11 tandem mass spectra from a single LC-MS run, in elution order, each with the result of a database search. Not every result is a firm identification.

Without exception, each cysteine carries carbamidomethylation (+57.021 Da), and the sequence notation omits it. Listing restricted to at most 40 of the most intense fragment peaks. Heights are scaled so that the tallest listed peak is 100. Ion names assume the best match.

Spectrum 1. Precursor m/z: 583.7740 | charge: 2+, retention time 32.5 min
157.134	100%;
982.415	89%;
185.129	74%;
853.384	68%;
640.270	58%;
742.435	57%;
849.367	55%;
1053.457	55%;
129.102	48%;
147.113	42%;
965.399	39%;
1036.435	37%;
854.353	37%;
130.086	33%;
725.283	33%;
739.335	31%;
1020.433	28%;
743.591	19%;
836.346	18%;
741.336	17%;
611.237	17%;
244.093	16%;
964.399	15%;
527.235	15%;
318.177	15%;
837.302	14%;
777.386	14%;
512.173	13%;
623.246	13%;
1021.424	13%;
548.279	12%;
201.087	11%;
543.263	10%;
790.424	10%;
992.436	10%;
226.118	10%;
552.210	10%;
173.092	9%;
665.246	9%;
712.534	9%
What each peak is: y1-H2O at 129.102, y1-NH3 at 130.086, y1 at 147.113, a2 at 157.134, int AE-CO at 173.092, b2 at 185.129, int AE at 201.087, int EN at 244.093, y3 at 318.177, y10^2 at 527.235, y5-NH3 at 552.210, y6-NH3 at 623.246, y6 at 640.270, y7 at 739.335, y8-NH3 at 836.346, b8 at 849.367, y8 at 853.384, y9-H2O at 964.399, y9-NH3 at 965.399, y9 at 982.415, a10 at 992.436, b10 at 1020.433, y10-NH3 at 1036.435, y10 at 1053.457
Leading candidate: LAENVANDGNK plus a sodium ion in place of a proton (+21.982 Da), site not determined (90%)
Precursor neutral mass: 1165.533 Da

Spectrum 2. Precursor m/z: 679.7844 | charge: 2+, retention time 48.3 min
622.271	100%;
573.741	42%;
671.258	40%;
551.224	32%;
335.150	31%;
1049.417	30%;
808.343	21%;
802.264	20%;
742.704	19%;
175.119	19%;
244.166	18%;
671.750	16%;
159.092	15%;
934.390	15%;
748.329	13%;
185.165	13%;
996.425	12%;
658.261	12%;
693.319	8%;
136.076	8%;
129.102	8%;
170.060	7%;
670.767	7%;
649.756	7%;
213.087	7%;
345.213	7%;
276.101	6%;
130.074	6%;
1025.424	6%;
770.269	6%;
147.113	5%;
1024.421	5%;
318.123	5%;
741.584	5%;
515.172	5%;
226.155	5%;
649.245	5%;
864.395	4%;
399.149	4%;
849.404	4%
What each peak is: y1 at 175.119, y2-NH3 at 318.123, y2 at 335.150, y4 at 551.224, b7 at 693.319, b8 at 808.343, y7 at 864.395, a10 at 996.425, b10 at 1024.421, b10 iso1 at 1025.424
Leading candidate: DGSNVVVDSECR + a sodium ion in place of a proton (+21.982 Da) (site open) (40%)
Precursor neutral mass: 1357.554 Da

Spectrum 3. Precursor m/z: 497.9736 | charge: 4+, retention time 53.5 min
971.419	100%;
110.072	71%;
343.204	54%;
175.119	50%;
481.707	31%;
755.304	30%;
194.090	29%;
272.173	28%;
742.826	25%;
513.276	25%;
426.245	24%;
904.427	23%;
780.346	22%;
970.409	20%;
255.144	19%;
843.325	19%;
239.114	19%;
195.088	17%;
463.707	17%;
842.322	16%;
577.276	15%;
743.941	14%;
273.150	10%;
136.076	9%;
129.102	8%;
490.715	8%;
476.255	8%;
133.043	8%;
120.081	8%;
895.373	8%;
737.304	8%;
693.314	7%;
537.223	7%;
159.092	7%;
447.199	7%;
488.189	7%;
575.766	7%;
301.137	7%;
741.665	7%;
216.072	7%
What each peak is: H immonium at 110.072, C(cam) immonium at 133.043, W immonium at 159.092, y1 at 175.119, b2 at 239.114, y2-NH3 at 255.144, y2 at 272.173, y3 at 343.204, y4-CH4SO at 426.245, b7^2 at 447.199, b8-H2O^2 at 481.707, b8^2 at 490.715, y5-CH4SO at 513.276, b10^2 at 575.766, y5 at 577.276, y6 at 737.304, y8 at 895.373
Leading candidate: HTETTWHSLGTCSM(+15.99)APR picked at isotope +1 (99%)
Formula: C82H126N26O28S2
Cleavages seen: 10 of 16
Precursor neutral mass: 1987.865 Da (M+1 peak)

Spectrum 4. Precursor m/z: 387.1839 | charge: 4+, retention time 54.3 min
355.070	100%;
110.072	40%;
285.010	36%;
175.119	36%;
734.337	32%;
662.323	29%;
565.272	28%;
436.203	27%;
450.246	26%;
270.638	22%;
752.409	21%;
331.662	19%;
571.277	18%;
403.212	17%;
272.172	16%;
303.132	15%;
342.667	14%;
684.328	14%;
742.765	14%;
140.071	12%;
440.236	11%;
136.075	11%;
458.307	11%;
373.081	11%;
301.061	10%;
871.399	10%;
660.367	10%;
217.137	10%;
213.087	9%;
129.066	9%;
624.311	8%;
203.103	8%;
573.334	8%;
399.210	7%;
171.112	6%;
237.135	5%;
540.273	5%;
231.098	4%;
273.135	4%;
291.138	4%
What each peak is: H immonium at 110.072, Y immonium at 136.075, y1 at 175.119, y6^3 at 291.138, y6^2 at 436.203, y3 at 440.236, y4 at 571.277, y5 at 734.337, y6 at 871.399
Leading candidate: MNTEVVHYMHQR picked at isotope +1 (90%)
Formula: C65H101N21O19S2
Cleavages seen: 5 of 11
Precursor neutral mass: 1544.706 Da (M+1 peak)

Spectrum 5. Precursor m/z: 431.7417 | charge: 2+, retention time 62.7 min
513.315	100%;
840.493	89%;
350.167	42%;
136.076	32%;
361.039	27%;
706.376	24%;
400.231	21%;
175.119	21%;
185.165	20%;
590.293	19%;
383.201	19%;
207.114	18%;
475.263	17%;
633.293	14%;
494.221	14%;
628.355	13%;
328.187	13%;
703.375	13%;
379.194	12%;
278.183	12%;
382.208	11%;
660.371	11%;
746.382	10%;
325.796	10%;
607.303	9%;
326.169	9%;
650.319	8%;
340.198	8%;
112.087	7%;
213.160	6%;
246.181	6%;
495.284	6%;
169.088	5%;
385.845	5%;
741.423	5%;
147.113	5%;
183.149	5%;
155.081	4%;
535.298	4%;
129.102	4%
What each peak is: R-NH3 immonium at 112.087, y1 at 175.119, a2 at 185.165, b2 at 213.160, b3 at 350.167, y7^2 at 382.208, y4-NH3 at 383.201, y4 at 400.231, y5 at 513.315, y6-NH3 at 633.293, y6 at 650.319, y7-NH3 at 746.382
Leading candidate: VLDLPAGR plus a sodium ion in place of a proton (+21.982 Da), site not determined (90%)
Precursor neutral mass: 861.469 Da

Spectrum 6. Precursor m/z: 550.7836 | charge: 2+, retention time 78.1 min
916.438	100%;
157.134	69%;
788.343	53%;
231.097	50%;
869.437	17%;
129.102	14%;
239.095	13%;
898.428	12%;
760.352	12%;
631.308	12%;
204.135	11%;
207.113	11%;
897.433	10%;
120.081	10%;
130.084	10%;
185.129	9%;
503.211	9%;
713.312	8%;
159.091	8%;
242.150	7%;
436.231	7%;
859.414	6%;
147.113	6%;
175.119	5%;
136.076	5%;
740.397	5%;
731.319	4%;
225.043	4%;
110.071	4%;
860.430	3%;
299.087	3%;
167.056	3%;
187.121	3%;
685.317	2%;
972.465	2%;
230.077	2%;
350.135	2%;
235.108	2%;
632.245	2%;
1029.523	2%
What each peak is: y1-H2O at 129.102, y1-NH3 at 130.084, Y immonium at 136.076, y1 at 147.113, a2 at 157.134, b2 at 185.129, y2 at 204.135, b3 at 242.150, y5 at 631.308, y6 at 760.352, y7 at 859.414, a8 at 869.437, b8 at 897.433, y8-H2O at 898.428, y8 at 916.438, y9 at 1029.523
Leading candidate: AIGVEYLEGK, carrying a sodium ion in place of a proton (+21.982 Da) at an undetermined site (90%)
Precursor neutral mass: 1099.553 Da

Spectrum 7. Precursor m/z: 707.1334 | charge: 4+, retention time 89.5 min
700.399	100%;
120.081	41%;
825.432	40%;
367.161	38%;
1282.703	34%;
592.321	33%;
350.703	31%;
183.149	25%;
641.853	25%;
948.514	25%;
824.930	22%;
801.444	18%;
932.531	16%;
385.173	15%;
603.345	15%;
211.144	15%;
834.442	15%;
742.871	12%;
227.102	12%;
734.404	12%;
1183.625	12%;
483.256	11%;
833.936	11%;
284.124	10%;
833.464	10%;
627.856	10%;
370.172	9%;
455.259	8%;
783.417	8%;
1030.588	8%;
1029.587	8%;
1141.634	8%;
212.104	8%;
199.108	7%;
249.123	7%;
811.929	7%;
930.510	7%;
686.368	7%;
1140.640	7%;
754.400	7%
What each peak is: F immonium at 120.081, int PI-CO at 183.149, int TP at 199.108, int PI at 211.144, int PE at 227.102, int FT at 249.123, int PEG at 284.124, y7^2 at 350.703, int PGTN at 370.172, int PEGT at 385.173, int PGTNL at 483.256, b12^2 at 592.321, y6 at 603.345, b13^2 at 641.853, y7 at 700.399, b16^2 at 783.417, y8 at 801.444, b17-H2O^2 at 824.930, b17-H2O^2 iso1 at 825.432, b9 at 833.464, b17^2 at 833.936, b17^2 iso1 at 834.442, y9-H2O at 930.510, b10 at 932.531, y9 at 948.514, y11-H2O at 1140.640, y11-NH3 at 1141.634, b12 at 1183.625, b13 at 1282.703
Leading candidate: AAGGQIVHVVHNVPEGTPIFTPGTNLAK picked at isotope +1 (90%)
Formula: C127H202N36O37
Cleavages seen: 10 of 27
Precursor neutral mass: 2824.504 Da (M+1 peak)

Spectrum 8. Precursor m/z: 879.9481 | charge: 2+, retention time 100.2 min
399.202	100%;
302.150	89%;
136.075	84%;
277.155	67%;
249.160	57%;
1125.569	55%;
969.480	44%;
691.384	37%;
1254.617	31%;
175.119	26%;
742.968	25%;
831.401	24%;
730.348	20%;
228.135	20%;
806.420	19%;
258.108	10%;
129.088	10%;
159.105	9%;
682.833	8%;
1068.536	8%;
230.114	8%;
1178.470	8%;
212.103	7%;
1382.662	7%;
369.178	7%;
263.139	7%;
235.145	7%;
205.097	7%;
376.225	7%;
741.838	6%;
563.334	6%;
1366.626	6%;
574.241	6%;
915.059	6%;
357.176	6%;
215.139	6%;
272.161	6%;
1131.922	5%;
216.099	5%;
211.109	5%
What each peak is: Y immonium at 136.075, y1 at 175.119, int VQ at 228.135, int QE-CO at 230.114, int YV-CO at 235.145, a2 at 249.160, int QE at 258.108, int YV at 263.139, b2 at 277.155, int VQE at 357.176, b3 at 376.225, y4 at 563.334, y11-H2O^2 at 682.833, y5 at 691.384, y6 at 806.420, y7 at 969.480, y8 at 1068.536, y9 at 1125.569, y10 at 1254.617, y11 at 1382.662
Leading candidate: IYVQEGVYDQFIQR picked at isotope +1 (99%)
Formula: C81H120N20O24
Cleavages seen: 10 of 13
Precursor neutral mass: 1757.882 Da (M+1 peak)

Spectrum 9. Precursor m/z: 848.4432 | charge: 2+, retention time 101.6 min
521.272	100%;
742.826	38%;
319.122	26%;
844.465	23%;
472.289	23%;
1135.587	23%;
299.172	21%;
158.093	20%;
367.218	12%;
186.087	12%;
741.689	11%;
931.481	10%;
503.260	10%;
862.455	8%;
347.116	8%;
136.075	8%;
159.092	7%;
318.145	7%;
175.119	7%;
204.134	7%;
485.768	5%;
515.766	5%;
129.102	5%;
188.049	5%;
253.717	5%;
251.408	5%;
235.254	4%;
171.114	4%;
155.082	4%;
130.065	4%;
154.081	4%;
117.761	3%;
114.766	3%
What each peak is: y1-H2O at 129.102, Y immonium at 136.075, int PG at 155.082, a2 at 158.093, int GI at 171.114, b2 at 186.087, y2 at 204.134, b3 at 299.172, int PGY at 318.145, y5 at 521.272
Leading candidate: NAISNYGIVEIPGYGK picked at isotope +1 (90%)
Formula: C77H119N19O24
Cleavages seen: 4 of 15
Precursor neutral mass: 1694.872 Da (M+1 peak)

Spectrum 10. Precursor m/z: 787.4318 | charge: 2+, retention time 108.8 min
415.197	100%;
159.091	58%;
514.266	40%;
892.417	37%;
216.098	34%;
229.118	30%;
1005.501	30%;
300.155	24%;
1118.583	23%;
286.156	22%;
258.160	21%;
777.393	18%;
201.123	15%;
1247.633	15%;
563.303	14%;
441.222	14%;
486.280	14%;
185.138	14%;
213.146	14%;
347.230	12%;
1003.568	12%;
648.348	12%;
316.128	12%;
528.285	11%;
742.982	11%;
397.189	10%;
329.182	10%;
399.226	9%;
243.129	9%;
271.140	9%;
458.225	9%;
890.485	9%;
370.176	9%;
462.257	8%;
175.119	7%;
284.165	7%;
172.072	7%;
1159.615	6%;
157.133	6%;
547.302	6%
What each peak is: b3 at 271.140, y3 at 347.230, y4 at 462.257, y5 at 563.303, y8 at 890.485, y9 at 1003.568
Leading candidate: VGNADIIDLVTDSIK picked at isotope +1 (90%)
Formula: C68H117N17O25
Cleavages seen: 6 of 14
Precursor neutral mass: 1572.849 Da (M+1 peak)

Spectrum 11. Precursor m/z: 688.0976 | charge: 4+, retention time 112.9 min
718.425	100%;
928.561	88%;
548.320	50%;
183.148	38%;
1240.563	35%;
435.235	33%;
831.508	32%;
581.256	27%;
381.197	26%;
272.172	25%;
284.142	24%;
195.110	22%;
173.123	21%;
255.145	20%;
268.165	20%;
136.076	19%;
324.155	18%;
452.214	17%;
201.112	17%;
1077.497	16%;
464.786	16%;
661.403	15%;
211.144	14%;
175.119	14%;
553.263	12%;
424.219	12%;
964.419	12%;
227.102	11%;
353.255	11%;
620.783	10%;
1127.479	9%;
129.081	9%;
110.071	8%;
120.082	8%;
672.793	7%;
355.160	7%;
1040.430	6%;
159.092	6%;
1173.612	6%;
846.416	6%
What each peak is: H immonium at 110.071, F immonium at 120.082, Y immonium at 136.076, y1 at 175.119, int PL-CO at 183.148, int PL at 211.144, int PE at 227.102, y2-NH3 at 255.145, int PLG at 268.165, y2 at 272.172, int PPE at 324.155, b4-H2O at 355.160, y3 at 435.235, int PPEGA at 452.214, y8^2 at 464.786, y4 at 548.320, int PPEGAE at 581.256, b11^2 at 620.783, y5 at 661.403, y6 at 718.425, y7 at 831.508, y8 at 928.561, b9 at 964.419, b10 at 1077.497, b11 at 1240.563
Leading candidate: LSDGSFYHGLYPPEGAEPLGILYPR picked at isotope +1 (90%)
Formula: C129H186N30O37
Cleavages seen: 11 of 24
Precursor neutral mass: 2748.361 Da (M+1 peak)

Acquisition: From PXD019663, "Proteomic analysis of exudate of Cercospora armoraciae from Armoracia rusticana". Species: Cercospora armoraciae. This study characterises the proteins in droplet exudate produced by the horseradish leaf spot pathogen Cercospora armoraciae grown on potato dextrose agar, to explore the exudate's possible role in virulence. A single pooled exudate sample was analysed by shotgun proteomics, with no comparison groups. The sample: material: hyphal exudate droplets; medium: potato dextrose agar; time: 20 days growth. Protein digestion was performed with trypsin. Acquired on Orbitrap Fusion Lumos.